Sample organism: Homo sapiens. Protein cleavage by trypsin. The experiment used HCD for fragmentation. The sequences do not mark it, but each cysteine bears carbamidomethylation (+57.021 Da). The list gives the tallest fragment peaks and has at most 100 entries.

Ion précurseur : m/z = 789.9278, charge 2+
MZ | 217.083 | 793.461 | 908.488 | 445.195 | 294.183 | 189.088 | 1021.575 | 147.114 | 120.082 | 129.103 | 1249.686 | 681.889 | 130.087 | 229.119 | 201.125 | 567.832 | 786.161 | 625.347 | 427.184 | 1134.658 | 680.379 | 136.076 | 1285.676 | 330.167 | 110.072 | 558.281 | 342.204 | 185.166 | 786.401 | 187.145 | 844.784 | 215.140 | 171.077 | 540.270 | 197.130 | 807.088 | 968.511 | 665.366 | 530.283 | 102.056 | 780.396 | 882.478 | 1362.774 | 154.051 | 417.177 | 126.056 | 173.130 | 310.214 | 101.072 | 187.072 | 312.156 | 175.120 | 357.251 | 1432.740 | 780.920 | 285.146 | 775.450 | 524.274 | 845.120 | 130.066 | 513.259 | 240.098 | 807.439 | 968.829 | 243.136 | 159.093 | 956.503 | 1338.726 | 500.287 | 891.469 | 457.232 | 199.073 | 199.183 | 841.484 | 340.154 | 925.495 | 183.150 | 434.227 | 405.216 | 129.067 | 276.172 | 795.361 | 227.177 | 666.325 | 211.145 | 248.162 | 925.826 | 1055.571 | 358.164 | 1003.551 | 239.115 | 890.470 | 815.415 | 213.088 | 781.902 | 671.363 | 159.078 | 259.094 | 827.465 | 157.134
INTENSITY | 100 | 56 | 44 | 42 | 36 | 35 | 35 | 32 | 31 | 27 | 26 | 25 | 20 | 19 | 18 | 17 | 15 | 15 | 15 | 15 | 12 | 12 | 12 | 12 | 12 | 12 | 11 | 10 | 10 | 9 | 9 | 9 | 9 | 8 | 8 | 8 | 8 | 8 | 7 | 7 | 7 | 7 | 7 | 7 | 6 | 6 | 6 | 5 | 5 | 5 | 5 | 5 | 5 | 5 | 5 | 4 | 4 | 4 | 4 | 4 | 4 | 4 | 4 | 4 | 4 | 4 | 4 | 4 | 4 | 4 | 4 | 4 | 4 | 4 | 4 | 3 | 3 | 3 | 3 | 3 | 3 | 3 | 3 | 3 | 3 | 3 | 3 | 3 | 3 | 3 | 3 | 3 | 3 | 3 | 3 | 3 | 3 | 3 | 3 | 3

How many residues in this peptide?
Residue count: 13.

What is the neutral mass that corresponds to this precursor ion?
1577.841 Da, found by subtracting 1.00728 from the m/z and multiplying the difference by 2.

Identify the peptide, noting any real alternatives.
1) SEIDLLDIRTEFK, probability 99%

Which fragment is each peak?
217.08	b2
793.46	y6
908.49	y7
445.20	b4
294.18	y2
189.09	a2
1021.58	y8
147.11	y1
120.08	Imm-F
129.10	y1-H2O
1249.69	y10
681.89	y11^2
130.09	y1-NH3
229.12	internal ID
201.13	internal ID-CO
567.83	y9^2
625.35	y10^2
427.18	b4-H2O
1134.66	y9
680.38	y5
1285.68	b11
330.17	b3
558.28	b5
342.20	internal IDL
215.14	internal EI-CO
540.27	b5-H2O
530.28	a5
102.06	Imm-E
1362.77	y11
312.16	b3-H2O
1432.74	b12
780.92	prec-H2O^2
775.45	y6-H2O
524.27	y4
243.14	internal EI
500.29	internal IRTE
891.47	y7-NH3
457.23	internal DLLD
199.07	b2-H2O
199.18	internal LL-CO
340.15	internal EID-H2O
405.22	y3-H2O
276.17	y2-H2O
227.18	internal LL
1055.57	b9
358.16	internal EID
890.47	y7-H2O
671.36	b6

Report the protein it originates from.
Annexin A3 (ANXA3, P12429), residues 280 to 292.

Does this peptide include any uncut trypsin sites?
1, C-terminal to R9.

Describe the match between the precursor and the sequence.
Theory gives m/z 789.9223; the error is then +6.9 ppm.

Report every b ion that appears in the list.
b2, b3, b4, b5, b6, b9, b11 and b12.